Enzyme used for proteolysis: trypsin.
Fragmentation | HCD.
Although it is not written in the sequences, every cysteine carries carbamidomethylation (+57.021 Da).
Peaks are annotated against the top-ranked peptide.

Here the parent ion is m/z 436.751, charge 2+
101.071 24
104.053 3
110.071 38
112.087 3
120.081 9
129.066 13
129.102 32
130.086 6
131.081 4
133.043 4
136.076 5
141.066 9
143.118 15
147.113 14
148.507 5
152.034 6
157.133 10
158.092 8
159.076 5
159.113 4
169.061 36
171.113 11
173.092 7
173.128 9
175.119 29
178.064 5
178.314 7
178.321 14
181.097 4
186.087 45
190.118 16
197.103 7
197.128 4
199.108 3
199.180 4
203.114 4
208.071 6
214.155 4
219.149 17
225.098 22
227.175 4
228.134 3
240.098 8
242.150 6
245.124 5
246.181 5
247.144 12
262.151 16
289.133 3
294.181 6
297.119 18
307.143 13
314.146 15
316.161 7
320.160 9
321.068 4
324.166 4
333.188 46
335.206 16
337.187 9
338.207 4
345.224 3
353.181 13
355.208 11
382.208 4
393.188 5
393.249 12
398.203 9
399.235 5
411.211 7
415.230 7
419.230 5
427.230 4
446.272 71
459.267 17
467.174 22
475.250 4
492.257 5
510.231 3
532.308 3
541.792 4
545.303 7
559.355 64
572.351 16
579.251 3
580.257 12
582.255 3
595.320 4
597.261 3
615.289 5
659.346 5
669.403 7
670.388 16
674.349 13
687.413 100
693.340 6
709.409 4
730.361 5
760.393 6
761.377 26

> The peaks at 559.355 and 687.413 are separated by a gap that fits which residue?
The peaks are 128.058 apart, matching glutamine (Q) with residue mass 128.059.

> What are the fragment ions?
175.119 = y1 +R, 262.151 = y2 +S, 333.188 = y3 +A, 446.272 = y4 +L, 559.355 = y5 +L, 687.413 = y6 +Q, 186.087 = b2 +GQ, 314.146 = b3 +Q, 427.230 = b4 +L, 245.124 = y2-NH3, 316.161 = y3-NH3, 669.403 = y6-H2O, 670.388 = y6-NH3, 335.206 = y6-H2O++, 399.235 = y7-H2O++, 169.061 = b2-NH3, 297.119 = b3-NH3, 158.092 = a2, 131.081 = AS-CO internal, 141.066 = AS-H2O internal, 159.076 = AS internal, 199.180 = LL-CO internal, 214.155 = QL-CO internal, 227.175 = LL internal, 242.150 = QL internal, 101.071 = Q immonium, 112.087 = R-NH3 immonium

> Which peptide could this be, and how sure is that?
GQQLLASR
Est. probability: 99%
Further peaks fit a co-eluting peptide: KSAQPTLICCK (3+, m/z 435.89): 147.113 = y1, 307.143 = y2, 415.230 = b4, 467.174 = y3, 580.257 = y4, 693.340 = y5